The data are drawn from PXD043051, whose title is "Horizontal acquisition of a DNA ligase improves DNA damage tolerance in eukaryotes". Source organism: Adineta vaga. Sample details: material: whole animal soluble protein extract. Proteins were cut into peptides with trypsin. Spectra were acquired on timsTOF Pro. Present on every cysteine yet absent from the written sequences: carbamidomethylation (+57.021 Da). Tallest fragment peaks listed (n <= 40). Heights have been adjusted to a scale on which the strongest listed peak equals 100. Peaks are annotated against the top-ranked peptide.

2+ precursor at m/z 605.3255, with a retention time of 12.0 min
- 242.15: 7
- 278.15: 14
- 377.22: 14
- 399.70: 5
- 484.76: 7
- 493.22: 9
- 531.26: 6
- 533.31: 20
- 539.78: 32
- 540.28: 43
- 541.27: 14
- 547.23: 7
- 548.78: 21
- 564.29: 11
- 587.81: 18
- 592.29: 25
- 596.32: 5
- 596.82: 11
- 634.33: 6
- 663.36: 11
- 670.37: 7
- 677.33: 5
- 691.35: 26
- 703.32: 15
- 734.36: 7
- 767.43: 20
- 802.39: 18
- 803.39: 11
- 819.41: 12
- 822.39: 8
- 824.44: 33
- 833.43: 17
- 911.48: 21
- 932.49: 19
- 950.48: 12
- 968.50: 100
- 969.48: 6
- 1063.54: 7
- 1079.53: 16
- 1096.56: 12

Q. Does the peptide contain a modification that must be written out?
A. No, none.

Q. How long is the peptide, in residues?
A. The peptide has 12 residues.

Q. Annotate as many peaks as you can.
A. y2 +MK (278.15), y3 +V (377.22), y5 +GV (533.31), y6 +H (670.37), y7 +P (767.43), y8 +G (824.44), b6 (540.28), b7 +H (677.33), b8 +G (734.36), b9 +V (833.43), b10 +V (932.49), b11 +M (1063.54), p-H2O^2 (596.32), p-NH3^2 (596.82)

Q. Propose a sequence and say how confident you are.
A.
#1 VQGTGPHGVVMK (prob. 99%)

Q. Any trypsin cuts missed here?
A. No, none.

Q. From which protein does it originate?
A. Acetyltransferase component of pyruvate dehydrogenase complex (EDS130_LOCUS2384, A0A813PM50, Adineta ricciae), residues 178 to 189; the same sequence is also encoded elsewhere (other genes: 1).

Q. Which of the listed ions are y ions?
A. y2, y3, y5, y6, y7 and y8.

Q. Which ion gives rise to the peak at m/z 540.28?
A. m/z 540.28 corresponds to b6, i.e. the first 6 residues (VQGTGP), charge 1+.